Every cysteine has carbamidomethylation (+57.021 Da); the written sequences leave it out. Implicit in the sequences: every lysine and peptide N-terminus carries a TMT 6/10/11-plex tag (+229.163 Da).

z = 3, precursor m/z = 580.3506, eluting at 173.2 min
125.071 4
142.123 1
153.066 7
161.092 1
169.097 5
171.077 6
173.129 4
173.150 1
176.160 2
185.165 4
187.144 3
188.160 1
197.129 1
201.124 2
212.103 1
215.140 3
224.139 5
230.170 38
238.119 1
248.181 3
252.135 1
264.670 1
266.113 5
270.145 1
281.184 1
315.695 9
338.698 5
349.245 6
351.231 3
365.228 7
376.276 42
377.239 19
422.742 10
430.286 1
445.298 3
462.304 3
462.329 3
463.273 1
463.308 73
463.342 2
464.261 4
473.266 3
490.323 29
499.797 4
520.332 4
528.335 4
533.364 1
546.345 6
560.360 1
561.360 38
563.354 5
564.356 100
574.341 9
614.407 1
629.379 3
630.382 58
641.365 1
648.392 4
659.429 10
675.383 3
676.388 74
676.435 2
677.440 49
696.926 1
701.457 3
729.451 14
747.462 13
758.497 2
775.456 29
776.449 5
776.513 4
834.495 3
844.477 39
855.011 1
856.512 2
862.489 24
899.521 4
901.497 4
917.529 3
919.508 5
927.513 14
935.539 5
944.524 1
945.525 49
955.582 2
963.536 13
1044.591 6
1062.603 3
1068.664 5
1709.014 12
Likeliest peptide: FLASVS(fo)TVLTSK 0.80; FLAS(fo)VSTVLTSK 0.05
Positional isomers that this scan does not fully resolve.
Protein match: Hemoglobin subunit alpha (HBA1, P69905); Protein positions: 129-140; Taxon: Homo sapiens
Annotation (first sequence): internal-TV-CO at 173.129, internal-LT-CO at 187.144, internal-LT-H2O at 197.129, internal-TV at 201.124, internal-LT at 215.140, tag ion at 230.170, a1 at 349.245, y1 at 376.276, b1 at 377.239, y2-H2O at 445.298, a2 at 462.329, y2 at 463.308, b2 at 490.323, a3 at 533.364, y3-H2O at 546.345, b3 at 561.360, y3 at 564.356, b4-H2O at 630.382, b4 at 648.392, y4-H2O at 659.429, y4 at 677.440, b5-H2O at 729.451, b5 at 747.462, y5-H2O at 758.497, y5 at 776.513, a6 at 834.495, b6-H2O at 844.477, b6 at 862.489, a7 at 935.539, b7-H2O at 945.525, b7 at 963.536, b8-H2O at 1044.591, b8 at 1062.603

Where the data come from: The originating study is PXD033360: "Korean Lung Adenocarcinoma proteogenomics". The biological source of the sample is Homo sapiens. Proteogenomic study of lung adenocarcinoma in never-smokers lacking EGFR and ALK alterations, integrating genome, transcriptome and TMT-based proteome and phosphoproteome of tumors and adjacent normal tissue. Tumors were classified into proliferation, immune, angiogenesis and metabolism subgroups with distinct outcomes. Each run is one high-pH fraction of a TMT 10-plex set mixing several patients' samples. Experimental condition: material: lung tissue; clinical group: never-smoker lung adenocarcinoma without EGFR or ALK alteration; extract: tryptic peptides, high-pH reversed-phase fraction, global proteome; fraction: 14. The peptides result from digestion with trypsin. Fragmentation by HCD; spectra measured on Q Exactive.